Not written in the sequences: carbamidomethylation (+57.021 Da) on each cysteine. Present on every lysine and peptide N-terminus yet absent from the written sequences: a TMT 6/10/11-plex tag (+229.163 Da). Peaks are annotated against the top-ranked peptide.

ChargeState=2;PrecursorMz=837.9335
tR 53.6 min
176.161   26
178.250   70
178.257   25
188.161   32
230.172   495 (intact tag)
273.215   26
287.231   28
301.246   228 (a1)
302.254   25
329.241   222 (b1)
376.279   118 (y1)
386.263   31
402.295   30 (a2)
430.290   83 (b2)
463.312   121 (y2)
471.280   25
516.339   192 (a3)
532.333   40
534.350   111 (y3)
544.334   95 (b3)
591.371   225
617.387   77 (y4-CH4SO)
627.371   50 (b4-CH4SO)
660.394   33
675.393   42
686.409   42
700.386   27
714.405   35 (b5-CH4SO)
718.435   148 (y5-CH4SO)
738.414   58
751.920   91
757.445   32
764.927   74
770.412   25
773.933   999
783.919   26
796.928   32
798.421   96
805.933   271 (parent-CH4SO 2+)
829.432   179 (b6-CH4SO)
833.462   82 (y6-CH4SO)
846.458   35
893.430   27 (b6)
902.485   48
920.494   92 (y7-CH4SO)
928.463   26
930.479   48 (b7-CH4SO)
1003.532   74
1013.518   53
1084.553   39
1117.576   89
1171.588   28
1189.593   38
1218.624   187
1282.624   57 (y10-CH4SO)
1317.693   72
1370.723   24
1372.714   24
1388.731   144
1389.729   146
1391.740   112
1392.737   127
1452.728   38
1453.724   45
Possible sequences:
* VTNM[Oxidation]SDTM[Oxidation]ASK (confidence 0.99)
Mods: oxidation on M4 and oxidation on M8
Monoisotopic mass: 1673.8370 Da
Precursor error: +9.2 ppm
Explained intensity: 44%
Taxon: Desulfitobacterium hafniense
Precursor neutral mass: 1673.852 Da
Order taken from the database: M4-D6, T7-M8

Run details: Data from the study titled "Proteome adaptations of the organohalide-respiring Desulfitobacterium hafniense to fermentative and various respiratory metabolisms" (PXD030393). The sample under study is from Desulfitobacterium hafniense DCB-2. Sample details: strain: DCB-2; material: cells; extract: OFF-Gel peptide fraction; fraction: 06. The peptides result from digestion with trypsin. Spectra from Orbitrap Fusion Lumos, fragmentation method HCD.